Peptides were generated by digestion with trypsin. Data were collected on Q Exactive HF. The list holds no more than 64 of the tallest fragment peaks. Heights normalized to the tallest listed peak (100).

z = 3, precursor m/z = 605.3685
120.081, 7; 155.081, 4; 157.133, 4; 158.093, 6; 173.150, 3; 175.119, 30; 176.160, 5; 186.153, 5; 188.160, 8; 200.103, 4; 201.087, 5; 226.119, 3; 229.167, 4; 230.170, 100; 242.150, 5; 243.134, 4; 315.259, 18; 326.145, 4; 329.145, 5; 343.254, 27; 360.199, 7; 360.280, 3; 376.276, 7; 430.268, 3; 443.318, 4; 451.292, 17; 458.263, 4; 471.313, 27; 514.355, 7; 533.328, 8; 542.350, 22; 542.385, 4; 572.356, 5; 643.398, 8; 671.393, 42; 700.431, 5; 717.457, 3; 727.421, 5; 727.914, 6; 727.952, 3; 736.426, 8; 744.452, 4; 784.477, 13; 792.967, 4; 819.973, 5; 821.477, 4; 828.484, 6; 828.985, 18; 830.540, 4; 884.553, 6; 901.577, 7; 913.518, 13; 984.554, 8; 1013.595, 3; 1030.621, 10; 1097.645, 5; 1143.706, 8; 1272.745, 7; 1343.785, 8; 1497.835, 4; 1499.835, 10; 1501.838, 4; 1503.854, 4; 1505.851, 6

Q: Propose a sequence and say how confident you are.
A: (+229.16)-LQAEIEALK(+229.16)GQR
Estimated confidence: confident, 99%

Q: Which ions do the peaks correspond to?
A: y1-NH3 158.093 | y1 175.119 | internal QA 200.103 | internal AE 201.087 | intact tag 230.170 | internal EI 243.134 | a1 315.259 | internal QAE 329.145 | b1 343.254 | y3 360.199 | a2 443.318 | y6^2 451.292 | b2 471.313 | a3 514.355 | b3 542.350 | internal ALK(+229.16) 542.385 | y8^2 572.356 | a4 643.398 | b4 671.393 | y4-NH3 700.431 | y4 717.457 | y11-H2O^2 727.421 | y11-NH3^2 727.914 | b9^2 727.952 | y11^2 736.426 | b5 784.477 | y5 830.540 | y6-NH3 884.553 | y6 901.577 | b6 913.518 | b7 984.554 | y7-NH3 1013.595 | y7 1030.621 | b8 1097.645 | y8 1143.706 | y9 1272.745 | y10 1343.785

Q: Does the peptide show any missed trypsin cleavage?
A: The count is 1, after K9.